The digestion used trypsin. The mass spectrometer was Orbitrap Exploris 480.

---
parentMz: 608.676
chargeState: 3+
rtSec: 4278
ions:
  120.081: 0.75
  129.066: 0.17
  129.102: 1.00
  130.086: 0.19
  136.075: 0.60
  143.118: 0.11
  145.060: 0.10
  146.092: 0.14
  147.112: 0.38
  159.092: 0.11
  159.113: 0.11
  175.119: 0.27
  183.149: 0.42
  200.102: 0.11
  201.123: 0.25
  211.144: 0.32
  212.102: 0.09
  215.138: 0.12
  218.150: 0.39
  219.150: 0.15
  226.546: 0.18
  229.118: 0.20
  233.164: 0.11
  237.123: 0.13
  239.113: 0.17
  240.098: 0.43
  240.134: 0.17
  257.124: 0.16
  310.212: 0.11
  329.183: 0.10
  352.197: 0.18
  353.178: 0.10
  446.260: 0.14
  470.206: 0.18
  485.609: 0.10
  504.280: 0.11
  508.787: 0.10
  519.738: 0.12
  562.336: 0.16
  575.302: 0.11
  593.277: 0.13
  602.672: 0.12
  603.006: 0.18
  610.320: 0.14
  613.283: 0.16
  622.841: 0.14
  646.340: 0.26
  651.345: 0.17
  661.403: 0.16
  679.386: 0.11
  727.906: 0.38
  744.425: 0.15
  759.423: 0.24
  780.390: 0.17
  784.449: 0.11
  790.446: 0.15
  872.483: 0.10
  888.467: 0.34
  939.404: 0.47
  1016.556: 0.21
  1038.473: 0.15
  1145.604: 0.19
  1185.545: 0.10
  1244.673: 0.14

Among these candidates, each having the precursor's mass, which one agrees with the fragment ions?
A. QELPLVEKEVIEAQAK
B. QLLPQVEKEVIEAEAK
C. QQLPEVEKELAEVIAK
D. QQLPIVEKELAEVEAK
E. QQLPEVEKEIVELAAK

The peptide is QQLPIVEKELAEVEAK (D). Series b and y, matched ions: 2 for A, 9 for B, 6 for C, 16 for D and 6 for E.

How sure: high, 99%
Annotation: y1+ +K 147.112; y2+ +A 218.150; y4+ +VE 446.260; y5+ +E 575.302; y6+ +A 646.340; y7+ +L 759.423; y8+ +E 888.467; y9+ +K 1016.556; y9++ 508.787; y10+ +E 1145.604; y11+ +V 1244.673; y11++ 622.841; y12++ +I 679.386; y13++ +P 727.906; y13+++ 485.609; y14++ +L 784.449; b2+ +QQ 257.124; y1-H2O+ 129.102; y1-NH3+ 130.086; y2-NH3+ 201.123; y3-H2O+ 329.183; b2-H2O+ 239.113; b2-NH3+ 240.098; b3-H2O+ 352.197; b3-NH3+ 353.178; b5-H2O+ 562.336; b6-H2O+ 661.403; b7-H2O+ 790.446; precursor-H2O+++ 602.672; LP-CO internal 183.149; LP internal 211.144; VE internal 229.118; PIV internal 310.212; precursor-H2O+++ M+1 603.006